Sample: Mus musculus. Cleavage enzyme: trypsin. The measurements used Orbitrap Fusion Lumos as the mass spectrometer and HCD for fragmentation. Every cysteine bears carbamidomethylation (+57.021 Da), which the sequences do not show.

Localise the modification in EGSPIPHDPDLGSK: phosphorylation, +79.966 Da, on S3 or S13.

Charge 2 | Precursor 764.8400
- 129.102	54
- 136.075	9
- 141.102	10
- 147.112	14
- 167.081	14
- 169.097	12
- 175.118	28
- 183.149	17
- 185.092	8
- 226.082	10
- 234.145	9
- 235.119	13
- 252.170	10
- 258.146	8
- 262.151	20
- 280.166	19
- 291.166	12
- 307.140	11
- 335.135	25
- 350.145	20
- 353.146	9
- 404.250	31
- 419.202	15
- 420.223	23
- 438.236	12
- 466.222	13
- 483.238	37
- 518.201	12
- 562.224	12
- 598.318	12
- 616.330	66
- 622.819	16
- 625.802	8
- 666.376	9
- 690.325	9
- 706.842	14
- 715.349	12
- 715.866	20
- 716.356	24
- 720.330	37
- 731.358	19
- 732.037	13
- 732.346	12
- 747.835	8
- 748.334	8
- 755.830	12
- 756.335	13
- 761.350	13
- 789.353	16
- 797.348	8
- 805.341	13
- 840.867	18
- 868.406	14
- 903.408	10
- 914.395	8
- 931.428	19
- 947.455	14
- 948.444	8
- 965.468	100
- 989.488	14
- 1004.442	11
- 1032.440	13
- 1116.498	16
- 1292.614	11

The fragment evidence, y9(2+) at 483.238, y6 at 616.330 and y9 at 965.468, agrees with S3 but not with S13. The modification lies on S3, hence EGS[+79.9663]PIPHDPDLGSK.

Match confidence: confident
Peaks accounted for:
* 147.11 = y1
* 234.15 = y2
* 291.17 = y3
* 404.25 = y4
* 616.33 = y6
* 731.36 = y7
* 965.47 = y9
* 483.24 = y9(2+)
* 129.10 = y1-H2O
* 598.32 = y6-H2O
* 947.46 = y9-H2O
* 948.44 = y9-NH3
* 622.82 = y12-H3PO4(2+)
* 353.15 = b4-H3PO4
* 755.83 = p-H2O(2+)
* 258.15 = int LGS
* 350.15 = int PHD
* 562.22 = int PHDPD
* 756.34 = p-H2O(2+)+i